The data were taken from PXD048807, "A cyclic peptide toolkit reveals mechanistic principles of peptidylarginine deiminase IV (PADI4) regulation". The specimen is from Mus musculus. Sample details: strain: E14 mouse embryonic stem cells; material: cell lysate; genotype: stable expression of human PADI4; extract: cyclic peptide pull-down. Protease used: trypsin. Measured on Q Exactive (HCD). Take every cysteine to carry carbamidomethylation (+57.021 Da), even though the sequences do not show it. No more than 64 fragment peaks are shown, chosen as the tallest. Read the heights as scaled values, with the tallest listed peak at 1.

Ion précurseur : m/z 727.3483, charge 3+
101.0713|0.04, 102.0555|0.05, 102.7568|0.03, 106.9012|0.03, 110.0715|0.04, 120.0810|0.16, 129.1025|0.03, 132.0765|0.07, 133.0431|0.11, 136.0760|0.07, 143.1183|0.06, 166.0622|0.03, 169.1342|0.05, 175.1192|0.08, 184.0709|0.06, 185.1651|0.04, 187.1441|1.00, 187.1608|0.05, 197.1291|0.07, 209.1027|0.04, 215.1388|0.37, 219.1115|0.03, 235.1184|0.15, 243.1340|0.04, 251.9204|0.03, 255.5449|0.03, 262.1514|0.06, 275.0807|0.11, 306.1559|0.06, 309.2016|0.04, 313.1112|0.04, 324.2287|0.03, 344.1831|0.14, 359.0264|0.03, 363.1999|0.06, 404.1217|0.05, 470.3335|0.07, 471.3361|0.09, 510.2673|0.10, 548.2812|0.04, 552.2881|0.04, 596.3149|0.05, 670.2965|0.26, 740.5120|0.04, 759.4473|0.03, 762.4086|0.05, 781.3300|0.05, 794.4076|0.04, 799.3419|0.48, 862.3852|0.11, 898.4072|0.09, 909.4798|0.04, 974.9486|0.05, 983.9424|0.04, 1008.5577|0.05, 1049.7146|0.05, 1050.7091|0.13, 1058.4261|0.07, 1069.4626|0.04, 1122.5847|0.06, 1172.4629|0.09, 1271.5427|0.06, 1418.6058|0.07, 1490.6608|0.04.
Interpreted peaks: 187.1441 [a2], 799.3419 [y6], 215.1388 [b2], 670.2965 [y5], 120.0810 [F immonium], 235.1184 [internal-PH], 344.1831 [b3], 862.3852 [y14++], 275.0807 [internal-NC], 133.0431 [C(cam) immonium], 510.2673 [y4], 898.4072 [y7], 1172.4629 [y9], 175.1192 [y1], 197.1291 [b2-H2O], 1418.6058 [y11], 1058.4261 [y8], 363.1999 [y3], 306.1559 [internal-PHA], 262.1514 [y2], 1122.5847 [b10], 1271.5427 [y10], 974.9486 [y16-NH3++], 762.4086 [b7], 1008.5577 [b9], 102.0555 [E immonium], 781.3300 [y6-H2O], 552.2881 [internal-PHAFV], 243.1340 [internal-LE], 110.0715 [H immonium], 909.4798 [b8], 209.1027 [internal-HA], 219.1115 [internal-AF]
Peptide matches:
1. TLELPHAFVNCVECFTSR	99%
Modifications: only the fixed ones; Molecular formula: C95H146N26O29S2; Calculated mass: 2179.0190 Da; Error: +1.8 ppm; Cleavages seen: 14 of 17; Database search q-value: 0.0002; Protein match: Origin recognition complex subunit 5 (Orc5, Q9WUV0); Protein positions: 53-70; Order not shown by the fragments: T1-L2, P5-A7